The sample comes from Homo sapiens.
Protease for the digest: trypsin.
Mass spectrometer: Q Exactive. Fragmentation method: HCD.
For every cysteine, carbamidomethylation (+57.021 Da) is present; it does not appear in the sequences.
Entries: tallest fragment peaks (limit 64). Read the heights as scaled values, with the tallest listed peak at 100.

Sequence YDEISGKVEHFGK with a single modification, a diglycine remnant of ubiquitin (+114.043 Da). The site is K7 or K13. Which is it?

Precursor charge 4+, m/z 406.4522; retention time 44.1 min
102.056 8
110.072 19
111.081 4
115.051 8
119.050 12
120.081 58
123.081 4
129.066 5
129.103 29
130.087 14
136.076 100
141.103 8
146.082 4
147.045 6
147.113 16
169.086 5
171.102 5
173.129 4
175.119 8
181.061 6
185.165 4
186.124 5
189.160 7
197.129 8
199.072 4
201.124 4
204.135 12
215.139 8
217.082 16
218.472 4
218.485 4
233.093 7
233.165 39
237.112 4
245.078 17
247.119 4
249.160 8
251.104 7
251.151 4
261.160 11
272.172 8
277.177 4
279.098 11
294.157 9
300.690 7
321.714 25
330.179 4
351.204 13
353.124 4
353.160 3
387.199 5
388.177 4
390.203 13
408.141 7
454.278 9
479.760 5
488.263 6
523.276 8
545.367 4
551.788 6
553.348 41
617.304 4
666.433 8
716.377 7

The modification is placed on K7, which gives YDEISGK[GG]VEHFGK. y1 at 147.113, y2 at 204.135 and y3 at 351.204 will fit K7 but will not fit K13.

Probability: 0.99
Interpreted peaks: 102.056 Imm-E, 110.072 Imm-H, 120.081 Imm-F, 129.103 y1-H2O, 130.087 y1-NH3, 136.076 Imm-Y, 147.113 y1, 186.124 y2-H2O, 204.135 y2, 251.104 a2, 279.098 b2, 351.204 y3, 387.199 int(SGK[GG]), 408.141 b3, 479.760 y7++, 488.263 y4, 551.788 y9++, 617.304 y5, 716.377 y6